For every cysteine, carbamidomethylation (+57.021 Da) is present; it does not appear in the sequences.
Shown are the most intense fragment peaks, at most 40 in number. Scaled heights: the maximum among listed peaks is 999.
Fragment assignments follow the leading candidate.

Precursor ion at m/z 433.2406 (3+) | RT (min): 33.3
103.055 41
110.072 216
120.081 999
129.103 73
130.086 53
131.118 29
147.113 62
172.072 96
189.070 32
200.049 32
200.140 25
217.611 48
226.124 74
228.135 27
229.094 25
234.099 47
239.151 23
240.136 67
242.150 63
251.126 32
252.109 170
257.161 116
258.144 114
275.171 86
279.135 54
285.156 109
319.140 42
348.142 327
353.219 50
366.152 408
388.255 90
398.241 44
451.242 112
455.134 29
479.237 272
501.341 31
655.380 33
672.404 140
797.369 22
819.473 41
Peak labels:
  147.113 y1
  275.171 y2
  388.255 y3
  501.341 y4
  672.404 y6
  819.473 y7
  252.109 b2
  366.152 b3
  479.237 b4
  797.369 b7
  129.103 y1-18
  130.086 y1-17
  257.161 y2-18
  258.144 y2-17
  655.380 y6-17
  234.099 b2-18
  348.142 b3-18
  451.242 a4
  172.072 int. GN
  200.140 int. NI-28
  228.135 int. NI
  229.094 int. NN
  242.150 int. LQ
  285.156 int. GNI
  319.140 int. FGN
  398.241 int. GNIL
  110.072 imm. H
  120.081 imm. F
Best hit: HNNIFGNILQK
Match confidence: 0.99
Mass error: +4.7 ppm
Intensity explained: 88%
Bond coverage: 8 of 10

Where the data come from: Enzyme used for proteolysis: trypsin. Analysis was carried out on Q Exactive.